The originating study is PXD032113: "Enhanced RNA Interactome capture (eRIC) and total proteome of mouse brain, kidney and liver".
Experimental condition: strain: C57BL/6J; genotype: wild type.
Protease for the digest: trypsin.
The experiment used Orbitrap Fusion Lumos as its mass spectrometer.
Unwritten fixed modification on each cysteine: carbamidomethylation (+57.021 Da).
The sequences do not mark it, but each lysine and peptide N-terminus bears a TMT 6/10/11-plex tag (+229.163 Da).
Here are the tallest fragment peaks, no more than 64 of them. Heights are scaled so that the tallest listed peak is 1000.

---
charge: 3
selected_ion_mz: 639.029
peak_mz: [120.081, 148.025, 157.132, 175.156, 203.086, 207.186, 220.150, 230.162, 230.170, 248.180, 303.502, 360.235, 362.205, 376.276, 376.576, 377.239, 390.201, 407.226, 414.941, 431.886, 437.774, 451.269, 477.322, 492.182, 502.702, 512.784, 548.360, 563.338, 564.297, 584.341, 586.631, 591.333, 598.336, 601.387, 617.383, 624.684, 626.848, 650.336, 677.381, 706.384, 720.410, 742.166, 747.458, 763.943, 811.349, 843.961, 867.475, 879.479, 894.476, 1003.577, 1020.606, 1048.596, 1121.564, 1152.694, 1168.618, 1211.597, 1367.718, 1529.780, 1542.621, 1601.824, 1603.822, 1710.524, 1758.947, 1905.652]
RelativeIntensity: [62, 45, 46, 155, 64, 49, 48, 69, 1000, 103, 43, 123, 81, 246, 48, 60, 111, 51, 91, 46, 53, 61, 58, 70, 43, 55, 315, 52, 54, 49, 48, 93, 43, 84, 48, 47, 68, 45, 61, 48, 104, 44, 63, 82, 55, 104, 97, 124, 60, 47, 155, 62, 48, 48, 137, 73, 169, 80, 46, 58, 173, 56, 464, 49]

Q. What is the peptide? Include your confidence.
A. CKPGFFGDATK - high, 99%

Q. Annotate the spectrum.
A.
mz,ion
376.276,y1
477.322,y2
548.360,y3
720.410,y5
867.475,y6
1168.618,y9
390.201,b1
747.458,b2
451.269,b4^2
1048.596,b5
598.336,b6^2
626.848,b7^2
1367.718,b8
230.162,y2-H2O^2
362.205,a1
1020.606,a5
120.081,immonium F
230.170,whole tag

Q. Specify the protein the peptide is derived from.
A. Basement membrane-specific heparan sulfate proteoglycan core protein (Hspg2, Q05793), residues 795 to 805.

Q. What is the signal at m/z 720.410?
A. The ion observed at m/z 720.410 is y5. It represents the last 5 residues (GDATK), charge 1+.

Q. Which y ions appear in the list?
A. y1, y2, y3, y5, y6 and y9.

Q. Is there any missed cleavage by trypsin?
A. None present.